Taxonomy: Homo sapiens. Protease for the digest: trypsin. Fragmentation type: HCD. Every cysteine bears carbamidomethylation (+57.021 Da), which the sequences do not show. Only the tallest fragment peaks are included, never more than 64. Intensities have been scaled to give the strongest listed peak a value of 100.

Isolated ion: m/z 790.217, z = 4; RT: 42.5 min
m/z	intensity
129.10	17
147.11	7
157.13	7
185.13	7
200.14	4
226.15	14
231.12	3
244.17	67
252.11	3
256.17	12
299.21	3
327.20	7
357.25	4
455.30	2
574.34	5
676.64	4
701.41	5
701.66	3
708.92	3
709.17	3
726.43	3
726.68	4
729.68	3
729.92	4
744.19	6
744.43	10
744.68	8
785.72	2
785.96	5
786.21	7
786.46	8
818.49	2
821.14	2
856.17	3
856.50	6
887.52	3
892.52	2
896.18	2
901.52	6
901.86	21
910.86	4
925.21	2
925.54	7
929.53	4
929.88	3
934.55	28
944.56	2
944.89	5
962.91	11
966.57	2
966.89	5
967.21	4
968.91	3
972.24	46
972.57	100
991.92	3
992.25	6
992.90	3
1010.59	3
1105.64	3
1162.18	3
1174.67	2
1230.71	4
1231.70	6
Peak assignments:
  147.11 y1+ +K
  244.17 y2+ +P
  357.25 y3+ +I
  856.17 y22+++
  901.86 y23+++ +H
  944.56 y24+++ +K
  726.43 y25++++ +A
  991.92 y26+++ +A
  744.19 y26++++
  185.13 b2+ +AI
  256.17 b3+ +A
  327.20 b4+ +A
  455.30 b5+ +K
  901.52 b24+++
  934.55 b25+++ +V
  972.24 b26+++ +I
  129.10 y1-H2O+
  226.15 y2-H2O+
  574.34 b6-H2O+
  972.57 b18-NH3++
  157.13 a2+
  299.21 a4+
  785.72 parent-H2O++++
  785.96 parent-NH3++++
  200.14 int AK
  252.11 int HN
  726.68 y25++++ isotope
  744.43 y26++++ isotope
  744.68 y26++++ 2nd isotope
  786.21 parent-NH3++++ isotope
  786.46 parent-NH3++++ 2nd isotope
  856.50 y22+++ isotope
  944.89 y24+++ isotope
  992.25 y26+++ isotope
Candidates, best first:
#1 AIAAKHNKTTAQVLIRFPMQRNLVVIPK (0.90)
Molecular formula: C143H245N43O35S | Species: Homo sapiens | Precursor neutral mass: 3156.839 Da